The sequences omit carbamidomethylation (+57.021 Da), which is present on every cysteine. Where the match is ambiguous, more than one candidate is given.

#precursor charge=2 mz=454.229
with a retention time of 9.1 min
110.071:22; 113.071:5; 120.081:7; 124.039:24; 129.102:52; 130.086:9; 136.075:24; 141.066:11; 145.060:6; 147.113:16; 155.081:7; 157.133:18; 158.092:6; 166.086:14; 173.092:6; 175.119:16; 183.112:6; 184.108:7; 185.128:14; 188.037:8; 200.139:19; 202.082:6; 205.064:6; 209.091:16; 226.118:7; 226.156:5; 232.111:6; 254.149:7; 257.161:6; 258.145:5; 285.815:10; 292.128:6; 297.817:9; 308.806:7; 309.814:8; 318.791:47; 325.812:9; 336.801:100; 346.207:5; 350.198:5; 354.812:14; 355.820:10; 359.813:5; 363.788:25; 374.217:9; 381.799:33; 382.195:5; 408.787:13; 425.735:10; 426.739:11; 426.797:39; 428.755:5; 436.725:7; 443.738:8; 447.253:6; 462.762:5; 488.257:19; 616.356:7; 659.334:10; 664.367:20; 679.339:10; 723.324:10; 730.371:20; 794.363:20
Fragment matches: y1 (147.113); y3 (346.207); y4 (447.253); y6 (723.324); y7 (794.363); b2 (185.128); y1-H2O (129.102); y1-NH3 (130.086); y2-H2O (257.161); y2-NH3 (258.145); y6-CH4SO (659.334); y7-CH4SO (730.371); a2 (157.133)
Ranked matches:
#1 IAEM(ox)TAQK (90%)
Bonds covered: 5 of 7
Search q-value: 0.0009

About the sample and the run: The digestion used trypsin. The instrument in this experiment was Q Exactive; ions were fragmented by HCD.